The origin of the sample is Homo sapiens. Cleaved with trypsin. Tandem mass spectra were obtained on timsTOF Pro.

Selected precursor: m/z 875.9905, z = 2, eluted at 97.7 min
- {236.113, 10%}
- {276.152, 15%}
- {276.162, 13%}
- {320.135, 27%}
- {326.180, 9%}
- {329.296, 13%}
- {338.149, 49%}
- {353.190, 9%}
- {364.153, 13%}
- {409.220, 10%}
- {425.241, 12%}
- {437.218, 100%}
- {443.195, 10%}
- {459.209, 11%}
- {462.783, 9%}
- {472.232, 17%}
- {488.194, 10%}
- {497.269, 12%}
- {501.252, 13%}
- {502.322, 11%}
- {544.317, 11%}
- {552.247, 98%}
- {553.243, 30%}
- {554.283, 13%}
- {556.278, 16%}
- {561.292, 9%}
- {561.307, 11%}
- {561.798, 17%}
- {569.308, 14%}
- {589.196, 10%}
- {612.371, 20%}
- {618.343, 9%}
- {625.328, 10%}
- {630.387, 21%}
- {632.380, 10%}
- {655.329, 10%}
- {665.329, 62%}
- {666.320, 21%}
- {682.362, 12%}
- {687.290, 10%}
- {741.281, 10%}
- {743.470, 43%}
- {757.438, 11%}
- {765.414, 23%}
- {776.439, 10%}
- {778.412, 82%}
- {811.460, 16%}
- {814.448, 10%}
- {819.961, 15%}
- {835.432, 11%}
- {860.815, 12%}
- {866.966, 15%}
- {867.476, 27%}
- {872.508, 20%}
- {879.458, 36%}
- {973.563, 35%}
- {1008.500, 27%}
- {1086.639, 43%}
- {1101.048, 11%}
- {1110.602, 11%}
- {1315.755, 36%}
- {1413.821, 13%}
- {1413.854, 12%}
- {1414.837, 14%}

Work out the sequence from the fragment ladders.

Precursor record: m/z 875.9905 | charge 2+ | neutral mass 1749.966 Da.

y ions in order from the C-terminus, measured from water plus a proton (19.018):
y2 276.152: +257.134 = maybe A + W, or E + K, or R + T; order not shown
y4 502.322: +226.170 = maybe L/I + L/I
y5 630.387: +128.065 = Q
y6 743.470: +113.083 = L/I
y7 872.508: +129.038 = E
y8 973.563: +101.055 = T
y9 1086.639: +113.076 = L/I
y ion 1413.821: +327.182 = a gap, left open
Last y -> MH+ (whole peptide): 337.15 = a gap, left open

The b ladder begins at 1.007 (a proton) and is read from the N-terminus:
b ion 338.149: +337.142 = a gap, left open
b ion 437.218: +99.069 = V
b ion 552.247: +115.029 = D
b ion 665.329: +113.082 = L/I
b ion 778.412: +113.083 = L/I
b ion 879.458: +101.046 = T
b ion 1008.500: +129.042 = E

Combined: (337.142 Da)VDLLTELQ(226.170 Da)(257.134 Da). These steps give only the mass of each gap. Each L may be isoleucine.

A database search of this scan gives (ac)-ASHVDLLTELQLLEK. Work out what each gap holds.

The gap of 337.142 is (ac)-ASH, calculated 337.139.
The gap of 226.170 is LL, calculated 226.168.
The gap of 257.134 is EK, calculated 257.138.
The whole peptide comes to 1749.951 Da, against 1749.966 measured.

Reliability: 99%
Fragment annotation: 437.22 b_4, 552.25 b_5, 778.41 b_7, 665.33 b_6, 338.15 b_3, 1086.64 y_9, 743.47 y_6, 879.46 b_8, 973.56 y_8, 1008.50 b_9, 867.48 p-NH3++, 320.14 b_3-H2O, 630.39 y_5, 612.37 y_5-H2O, 872.51 y_7, 866.97 p-H2O++, 276.15 y_2, 1414.84 y_12 isotope, 1413.82 y_12, 502.32 y_4, 625.33 b_11++, 409.22 a_4, 561.29 b_10++